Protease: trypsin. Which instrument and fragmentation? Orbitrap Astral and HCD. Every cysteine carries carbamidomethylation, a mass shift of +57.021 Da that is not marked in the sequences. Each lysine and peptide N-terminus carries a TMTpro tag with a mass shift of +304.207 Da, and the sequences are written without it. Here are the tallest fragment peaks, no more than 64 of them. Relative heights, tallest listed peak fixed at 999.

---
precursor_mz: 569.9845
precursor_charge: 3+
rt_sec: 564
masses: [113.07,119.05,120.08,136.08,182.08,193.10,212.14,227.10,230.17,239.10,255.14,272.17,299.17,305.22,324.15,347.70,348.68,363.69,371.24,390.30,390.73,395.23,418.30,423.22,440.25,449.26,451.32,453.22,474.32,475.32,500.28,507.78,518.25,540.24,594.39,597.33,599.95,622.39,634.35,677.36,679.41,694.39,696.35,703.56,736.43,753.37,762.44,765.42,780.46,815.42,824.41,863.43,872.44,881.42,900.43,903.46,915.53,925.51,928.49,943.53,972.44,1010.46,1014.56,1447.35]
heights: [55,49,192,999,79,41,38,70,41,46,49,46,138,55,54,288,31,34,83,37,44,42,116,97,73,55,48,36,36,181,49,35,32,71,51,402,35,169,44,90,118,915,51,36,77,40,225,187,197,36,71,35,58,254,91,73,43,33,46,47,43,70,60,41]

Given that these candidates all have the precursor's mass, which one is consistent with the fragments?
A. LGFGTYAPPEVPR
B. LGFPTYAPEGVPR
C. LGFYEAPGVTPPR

A, LGFGTYAPPEVPR. b and y ions that find a matching peak: 16 for A, 5 for B and 4 for C.

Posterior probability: 99%
Marked peaks:
120.08  immonium F
136.08  immonium Y
227.10  int PE
255.14  y(2)-NH3
272.17  y(2)
299.17  y(5)^2
305.22  tag ion
324.15  int PPE
347.70  y(6)^2
371.24  y(3)
390.30  a(1)
418.30  b(1)
423.22  int PPEV
475.32  b(2)
500.28  y(4)
594.39  a(3)
597.33  y(5)
622.39  b(3)
677.36  y(6)-NH3
679.41  b(4)
694.39  y(6)
762.44  b(5)-H2O
765.42  y(7)
780.46  b(5)
915.53  a(6)
925.51  b(6)-H2O
928.49  y(8)
943.53  b(6)
1014.56  b(7)